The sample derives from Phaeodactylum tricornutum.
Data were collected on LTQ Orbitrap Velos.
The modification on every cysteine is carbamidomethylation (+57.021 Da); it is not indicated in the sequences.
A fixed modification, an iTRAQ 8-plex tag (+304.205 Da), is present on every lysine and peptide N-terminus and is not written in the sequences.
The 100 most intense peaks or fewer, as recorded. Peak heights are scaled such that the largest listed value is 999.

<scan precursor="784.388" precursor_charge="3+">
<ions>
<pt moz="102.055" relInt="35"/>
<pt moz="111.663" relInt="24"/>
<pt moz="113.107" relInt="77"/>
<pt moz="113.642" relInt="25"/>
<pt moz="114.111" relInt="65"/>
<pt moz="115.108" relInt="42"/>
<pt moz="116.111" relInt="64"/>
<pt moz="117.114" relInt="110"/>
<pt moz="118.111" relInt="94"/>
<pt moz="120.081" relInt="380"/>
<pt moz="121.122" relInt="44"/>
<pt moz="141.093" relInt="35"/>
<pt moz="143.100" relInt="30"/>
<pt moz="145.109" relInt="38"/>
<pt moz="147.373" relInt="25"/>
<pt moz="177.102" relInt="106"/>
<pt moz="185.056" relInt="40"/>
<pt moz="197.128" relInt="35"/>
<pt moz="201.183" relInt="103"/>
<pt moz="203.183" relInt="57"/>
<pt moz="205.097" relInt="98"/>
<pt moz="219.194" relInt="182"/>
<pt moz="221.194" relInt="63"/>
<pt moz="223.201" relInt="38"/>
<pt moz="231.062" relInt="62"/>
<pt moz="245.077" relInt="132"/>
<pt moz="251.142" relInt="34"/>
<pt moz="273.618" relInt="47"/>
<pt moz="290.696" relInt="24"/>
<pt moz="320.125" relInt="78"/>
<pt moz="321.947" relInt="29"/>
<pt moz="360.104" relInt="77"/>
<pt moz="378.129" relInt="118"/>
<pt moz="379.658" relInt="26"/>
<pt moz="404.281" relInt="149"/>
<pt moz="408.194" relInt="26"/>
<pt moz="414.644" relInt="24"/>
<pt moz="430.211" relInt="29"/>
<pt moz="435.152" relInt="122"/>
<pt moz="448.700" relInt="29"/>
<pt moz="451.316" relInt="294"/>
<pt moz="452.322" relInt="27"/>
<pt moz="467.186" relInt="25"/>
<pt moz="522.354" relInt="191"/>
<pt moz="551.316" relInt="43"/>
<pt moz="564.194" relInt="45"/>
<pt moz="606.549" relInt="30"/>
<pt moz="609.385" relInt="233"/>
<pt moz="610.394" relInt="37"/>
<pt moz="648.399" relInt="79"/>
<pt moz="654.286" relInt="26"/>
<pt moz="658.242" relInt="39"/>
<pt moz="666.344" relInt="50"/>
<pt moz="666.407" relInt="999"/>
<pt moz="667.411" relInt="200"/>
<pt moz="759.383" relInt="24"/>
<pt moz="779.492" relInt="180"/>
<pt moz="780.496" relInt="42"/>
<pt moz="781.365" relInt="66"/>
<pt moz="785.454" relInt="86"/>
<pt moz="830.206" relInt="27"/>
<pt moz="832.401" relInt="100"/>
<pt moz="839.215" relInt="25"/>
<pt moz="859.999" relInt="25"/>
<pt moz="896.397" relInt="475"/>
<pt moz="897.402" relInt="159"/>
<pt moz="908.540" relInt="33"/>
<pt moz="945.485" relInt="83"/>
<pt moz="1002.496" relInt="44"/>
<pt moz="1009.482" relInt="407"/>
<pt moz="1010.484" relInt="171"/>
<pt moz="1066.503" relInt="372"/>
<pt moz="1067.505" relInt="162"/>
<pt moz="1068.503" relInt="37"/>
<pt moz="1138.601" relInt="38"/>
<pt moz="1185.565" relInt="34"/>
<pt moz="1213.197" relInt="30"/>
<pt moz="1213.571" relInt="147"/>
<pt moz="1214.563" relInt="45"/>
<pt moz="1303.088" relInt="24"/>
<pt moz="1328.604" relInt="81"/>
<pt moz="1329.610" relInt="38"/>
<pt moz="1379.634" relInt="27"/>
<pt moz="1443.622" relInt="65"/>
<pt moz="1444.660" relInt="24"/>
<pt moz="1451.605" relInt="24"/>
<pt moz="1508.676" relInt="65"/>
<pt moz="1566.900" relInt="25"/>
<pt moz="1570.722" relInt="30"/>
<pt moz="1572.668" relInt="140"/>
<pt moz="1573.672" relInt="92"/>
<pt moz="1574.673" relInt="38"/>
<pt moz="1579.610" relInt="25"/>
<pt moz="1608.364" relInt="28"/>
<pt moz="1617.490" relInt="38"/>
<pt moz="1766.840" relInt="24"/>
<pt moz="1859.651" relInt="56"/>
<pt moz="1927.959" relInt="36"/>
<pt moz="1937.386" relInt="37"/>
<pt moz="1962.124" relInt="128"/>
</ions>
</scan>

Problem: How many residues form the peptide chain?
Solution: 16 residues in total.

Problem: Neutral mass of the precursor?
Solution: Computed: 2350.142 Da. Method: (m/z − 1.00728) × 3.

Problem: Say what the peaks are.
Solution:
666.407  y4
896.397  b5
1009.482  b6
1066.503  b7
451.316  y1
609.385  y3
667.411  y4 M+1
522.354  y2
779.492  y5
1010.484  b6 M+1
1067.505  b7 M+1
897.402  b5 M+1
404.281  b1
1213.571  b8
1572.668  b11
245.077  int DE
435.152  int GFDD
378.129  int FDD
117.114  tag reporter
177.102  int GF-CO
832.401  b5-CH4SO
205.097  int GF
118.111  tag reporter
1573.672  b11 M+1
945.485  b6-CH4SO
1328.604  b9
648.399  y4-H2O
320.125  int GFD
360.104  int DDE
113.107  tag reporter
781.365  b4
1443.622  b10
114.111  tag reporter
1508.676  b11-CH4SO
116.111  tag reporter
231.062  int DD
666.344  b3
1214.563  b8 M+1
121.122  tag reporter
1002.496  b7-CH4SO
551.316  b2
115.108  tag reporter
780.496  y5 M+1
1329.610  b9 M+1
1574.673  b11 M+2
610.394  y3 M+1
1068.503  b7 M+2
102.055  immonium E
1185.565  a8
908.540  y6
1379.634  b10-CH4SO
452.322  y1 M+1

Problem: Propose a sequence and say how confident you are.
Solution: VM(+15.99)DDDIGFDDEIGSAK
Conf.: 99%